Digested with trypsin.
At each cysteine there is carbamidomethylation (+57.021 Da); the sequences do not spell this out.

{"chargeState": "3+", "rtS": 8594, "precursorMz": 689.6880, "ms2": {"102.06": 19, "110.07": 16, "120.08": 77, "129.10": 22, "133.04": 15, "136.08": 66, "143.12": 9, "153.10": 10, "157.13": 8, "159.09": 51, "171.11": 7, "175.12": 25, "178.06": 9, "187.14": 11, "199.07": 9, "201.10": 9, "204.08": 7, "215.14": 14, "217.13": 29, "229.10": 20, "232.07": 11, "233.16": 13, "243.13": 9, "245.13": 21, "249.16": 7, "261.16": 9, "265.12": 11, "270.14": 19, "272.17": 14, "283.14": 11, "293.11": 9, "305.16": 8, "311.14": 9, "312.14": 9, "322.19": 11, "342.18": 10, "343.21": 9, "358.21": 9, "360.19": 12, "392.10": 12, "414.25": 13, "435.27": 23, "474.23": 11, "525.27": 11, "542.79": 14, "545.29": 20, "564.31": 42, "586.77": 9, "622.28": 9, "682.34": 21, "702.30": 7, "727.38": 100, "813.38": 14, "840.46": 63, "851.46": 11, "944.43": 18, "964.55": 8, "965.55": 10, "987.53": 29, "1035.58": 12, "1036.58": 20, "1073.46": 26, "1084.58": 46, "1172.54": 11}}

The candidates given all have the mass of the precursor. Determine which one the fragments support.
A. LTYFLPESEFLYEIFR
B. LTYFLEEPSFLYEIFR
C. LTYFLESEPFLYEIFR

LTYFLESEPFLYEIFR, listed as C. The b and y ions that match come to 9 for A, 9 for B and 11 for C.

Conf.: confident, 99%
Matched peaks: {"102.06": "imm(E)", "120.08": "imm(F)", "136.08": "imm(Y)", "175.12": "y1", "187.14": "a2", "215.14": "b2", "217.13": "internal PF-CO", "233.16": "internal FL-CO", "243.13": "internal LE", "245.13": "internal PF", "261.16": "internal FL", "265.12": "internal TY", "283.14": "internal YF-CO", "293.11": "internal YE", "305.16": "y2-NH3", "311.14": "internal YF", "322.19": "y2", "358.21": "internal PFL", "360.19": "b3-H2O", "435.27": "y3", "525.27": "b4", "542.79": "y8 2+", "564.31": "y4", "727.38": "y5", "840.46": "y6", "987.53": "y7", "1084.58": "y8"}